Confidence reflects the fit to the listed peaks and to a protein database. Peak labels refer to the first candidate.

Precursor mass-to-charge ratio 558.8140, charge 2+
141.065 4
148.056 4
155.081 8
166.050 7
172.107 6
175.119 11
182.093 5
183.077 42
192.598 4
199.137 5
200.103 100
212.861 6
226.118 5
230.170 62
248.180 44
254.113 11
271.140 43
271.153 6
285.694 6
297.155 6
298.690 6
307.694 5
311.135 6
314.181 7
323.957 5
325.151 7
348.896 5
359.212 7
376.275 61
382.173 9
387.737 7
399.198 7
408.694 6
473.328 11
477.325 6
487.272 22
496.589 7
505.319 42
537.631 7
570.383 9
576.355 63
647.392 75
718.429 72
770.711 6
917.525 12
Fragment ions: 376.275 = y1 +K[+229.1629] | 505.319 = y2 +E | 576.355 = y3 +A | 647.392 = y4 +A | 718.429 = y5 +A | 917.525 = y7 +AQ | 200.103 = b2 +AQ | 271.140 = b3 +A | 399.198 = b4 +Q | 182.093 = b2-18 | 183.077 = b2-17 | 254.113 = b3-17 | 382.173 = b4-17 | 172.107 = a2 | 230.170 = intact tag
Sequence: AQAQAAAEK[+229.1629]
Match probability: 0.99
Molecular formula: C44[13C]4H82N13[15N]O16; Theoretical neutral mass: 1115.6138 Da; Precursor mass error: -0.3 ppm; Bonds covered: 7 of 8; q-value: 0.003; Source protein: Plectin (PLEC, Q15149); Precursor neutral mass: 1115.613 Da; Stretches of unproven order: A1-Q2

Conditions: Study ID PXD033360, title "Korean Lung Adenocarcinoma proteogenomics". In terms of species, the sample is from Homo sapiens. Sample details: material: lung tissue; clinical group: never-smoker lung adenocarcinoma without EGFR or ALK alteration; extract: tryptic peptides, high-pH reversed-phase fraction, global proteome; fraction: 2. For digestion, trypsin was used. Spectra were acquired by HCD fragmentation; the instrument was Q Exactive.